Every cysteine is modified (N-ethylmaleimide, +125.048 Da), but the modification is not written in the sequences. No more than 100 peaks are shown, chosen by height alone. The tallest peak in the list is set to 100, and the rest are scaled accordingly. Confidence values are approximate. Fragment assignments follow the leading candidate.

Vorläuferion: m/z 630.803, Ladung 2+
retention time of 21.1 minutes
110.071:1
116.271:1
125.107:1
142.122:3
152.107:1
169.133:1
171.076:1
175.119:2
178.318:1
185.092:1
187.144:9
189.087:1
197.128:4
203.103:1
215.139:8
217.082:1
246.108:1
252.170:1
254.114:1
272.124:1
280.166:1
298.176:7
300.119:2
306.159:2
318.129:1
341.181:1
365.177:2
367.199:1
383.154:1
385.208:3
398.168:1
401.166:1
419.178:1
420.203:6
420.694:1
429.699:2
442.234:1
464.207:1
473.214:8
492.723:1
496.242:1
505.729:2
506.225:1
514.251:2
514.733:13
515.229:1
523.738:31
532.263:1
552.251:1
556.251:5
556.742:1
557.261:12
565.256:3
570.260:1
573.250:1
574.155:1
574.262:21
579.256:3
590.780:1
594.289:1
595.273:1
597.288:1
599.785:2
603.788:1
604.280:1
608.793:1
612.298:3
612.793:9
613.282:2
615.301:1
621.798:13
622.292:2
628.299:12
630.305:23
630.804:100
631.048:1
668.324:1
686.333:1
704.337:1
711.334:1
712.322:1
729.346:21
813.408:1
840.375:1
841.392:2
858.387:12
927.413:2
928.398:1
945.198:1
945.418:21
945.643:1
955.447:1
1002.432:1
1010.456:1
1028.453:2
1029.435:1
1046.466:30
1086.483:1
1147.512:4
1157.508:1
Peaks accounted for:
parent(2+) 630.804
y9(2+) 523.738
y9 1046.466
y8 945.418
y10(2+) 574.262
y6 729.346
y9-18(2+) 514.733
parent-18(2+) 621.798
y4 557.261
y7 858.387
y5 628.299
a2 187.144
y8(2+) 473.214
b2 215.139
b3-18 298.176
y3 420.203
b2-18 197.128
y10 1147.512
y10-18(2+) 565.256
b4-18 385.208
y7(2+) 429.699
int(TSE-18) 300.119
y2 306.159
y1 175.119
y9-18 1028.453
parent-17(2+) 622.292
y6(2+) 365.177
b5-18 514.251
y8-18 927.413
y8-18(2+) 464.207
int(TT-18) 185.092
b9 955.447
int(TS-18) 171.076
b10 1086.483
int(TS) 189.087
int(TTSE) 419.178
y9-17 1029.435
y7-18(2+) 420.694
y7-18 840.375
y8-17 928.398
b5 532.263
int(TSE) 318.129
y6-17 712.322
int(TT) 203.103
int(SE) 217.082
imm(H) 110.071
b6-18 615.301
y6-18 711.334
b7-18 686.333
Putative peptide: LTTSETAHNMR [0.99]
Mods: none | Elemental formula: C50H85N17O19S | Calculated monoisotopic mass: 1259.5928 Da | Backbone bonds with an ion: 10 of 10 | Neutral mass: 1259.591 Da | Cleavage: one end was not made by the enzyme

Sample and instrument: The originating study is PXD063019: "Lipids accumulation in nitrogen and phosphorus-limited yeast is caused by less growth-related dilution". The study covers Yarrowia lipolytica and Rhodotorula toruloides. The sample: strain: IFO0880; material: cells; method: label-free data-dependent acquisition, Orbitrap Fusion Lumos. Digestion protease: trypsin. Fragmentation was carried out by HCD.